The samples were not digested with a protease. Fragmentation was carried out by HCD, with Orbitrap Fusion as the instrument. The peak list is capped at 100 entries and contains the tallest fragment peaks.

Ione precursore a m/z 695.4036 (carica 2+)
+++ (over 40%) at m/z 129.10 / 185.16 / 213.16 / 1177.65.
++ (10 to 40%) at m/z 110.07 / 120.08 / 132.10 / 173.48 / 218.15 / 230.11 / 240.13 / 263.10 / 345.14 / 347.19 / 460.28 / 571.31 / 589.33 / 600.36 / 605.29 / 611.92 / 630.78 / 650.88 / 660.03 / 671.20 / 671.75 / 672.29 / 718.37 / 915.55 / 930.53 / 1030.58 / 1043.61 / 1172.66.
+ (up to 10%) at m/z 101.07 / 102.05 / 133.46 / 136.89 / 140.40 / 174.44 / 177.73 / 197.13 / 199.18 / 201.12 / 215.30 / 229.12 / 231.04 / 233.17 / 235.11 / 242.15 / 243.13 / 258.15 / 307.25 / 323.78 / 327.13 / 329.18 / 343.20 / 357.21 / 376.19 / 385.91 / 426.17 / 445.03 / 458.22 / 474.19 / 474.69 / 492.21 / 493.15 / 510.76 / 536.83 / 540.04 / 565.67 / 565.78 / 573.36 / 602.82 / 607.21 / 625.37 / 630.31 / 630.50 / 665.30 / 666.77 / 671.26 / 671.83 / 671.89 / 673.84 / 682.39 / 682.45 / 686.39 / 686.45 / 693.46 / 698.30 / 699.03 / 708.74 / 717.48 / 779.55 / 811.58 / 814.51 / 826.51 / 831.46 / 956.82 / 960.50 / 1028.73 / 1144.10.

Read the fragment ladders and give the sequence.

Precursor at m/z 695.4036 and 2+, hence neutral mass 1388.793 Da.

Reading the y ions from the C-terminus, with water plus a proton (19.018) as the start:
y2 218.15: +199.13 = a mass that would fit A + K
y3 347.19: +129.04 = E
y4 460.28: +113.09 = L/I
y5 573.36: +113.08 = L/I
y6 686.45: +113.09 = L/I
y7 814.51: +128.06 = Q
y8 915.55: +101.04 = T
y9 1030.58: +115.03 = D
y10 1177.65: +147.07 = F
Intact peptide (MH+) less the final y ion: 212.15 = a mass that would fit L/I + V

b series, reading in from the N-terminus, initial value a proton (1.007):
b2 213.16: +212.15 = a mass that would fit L/I + V
b 930.53: +717.37 = residues not identified by this step
b 1043.61: +113.08 = L/I
b 1172.66: +129.05 = E
The last b ion falls 199.13 short of MH+ minus water, which corresponds to a mass that would fit A + K

These steps get as far as [212.15]FDTQLLLE[199.13], leaving the gaps open. Read L as L or I.

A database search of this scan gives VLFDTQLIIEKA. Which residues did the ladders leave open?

212.15 Da is VL, whose residues add up to 212.152.
199.13 Da is KA, whose residues add up to 199.132.
Whole peptide: calculated 1388.792 Da, measured 1388.793.

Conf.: very high, 99%
Peak identities:
m/z 218.15: y2
m/z 347.19: y3
m/z 460.28: y4
m/z 573.36: y5
m/z 686.45: y6
m/z 814.51: y7
m/z 915.55: y8
m/z 1030.58: y9
m/z 1177.65: y10
m/z 589.33: y10^2
m/z 213.16: b2
m/z 930.53: b8
m/z 1043.61: b9
m/z 1172.66: b10
m/z 650.88: b11^2
m/z 201.12: y2-NH3
m/z 329.18: y3-H2O
m/z 185.16: a2
m/z 686.39: prec-H2O^2
m/z 230.11: int. TQ
m/z 235.11: int. FD-CO
m/z 240.13: int. EK-H2O
m/z 242.15: int. QL
m/z 243.13: int. IE
m/z 258.15: int. EK
m/z 263.10: int. FD
m/z 327.13: int. DTQ-H2O
m/z 343.20: int. TQL
m/z 345.14: int. DTQ
m/z 376.19: int. LFD
m/z 458.22: int. DTQL
m/z 492.21: int. FDTQ
m/z 101.07: imm. Q
m/z 102.05: imm. E
m/z 120.08: imm. F